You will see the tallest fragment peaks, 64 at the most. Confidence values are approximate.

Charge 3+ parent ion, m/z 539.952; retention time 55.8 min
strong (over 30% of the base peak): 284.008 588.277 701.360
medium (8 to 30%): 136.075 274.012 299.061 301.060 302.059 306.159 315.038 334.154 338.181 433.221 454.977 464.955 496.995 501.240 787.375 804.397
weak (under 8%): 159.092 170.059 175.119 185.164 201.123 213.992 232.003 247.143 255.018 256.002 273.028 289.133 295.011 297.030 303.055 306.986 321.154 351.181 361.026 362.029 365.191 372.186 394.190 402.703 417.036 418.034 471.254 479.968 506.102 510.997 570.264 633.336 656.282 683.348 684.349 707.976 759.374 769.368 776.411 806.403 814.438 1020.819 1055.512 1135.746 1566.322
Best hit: WFVLSNGLLSYYR (confidence 99%)
Chemical formula: C79H112N18O19; Calculated mass: 1616.8351 Da; Share of listed intensity explained: 57%; Protein match: Oxysterol-binding protein 1 (OSBP, P22059); Location: 109-121; Species: Homo sapiens; Observed mass: 1616.834 Da; Order not fixed by the main ion series: W1-F2, L4-S5, N6-G7
What each peak is: y1 175.12 | y2 338.18 | y3 501.24 | y4 588.28 | y5 701.36 | y5^2 351.18 | y6 814.44 | b2 334.15 | b3 433.22 | b5 633.34 | b7 804.40 | y2-NH3 321.15 | y4-H2O 570.26 | y5-H2O 683.35 | y9-NH3 1055.51 | b7-NH3 787.38 | a2 306.16 | a7 776.41 | LS internal 201.12 | FV internal 247.14 | LSNG internal 372.19 | imm Y 136.08 | imm W 159.09

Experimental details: Sample: Homo sapiens. Peptides were generated by digestion with trypsin. The spectra were recorded with HCD fragmentation.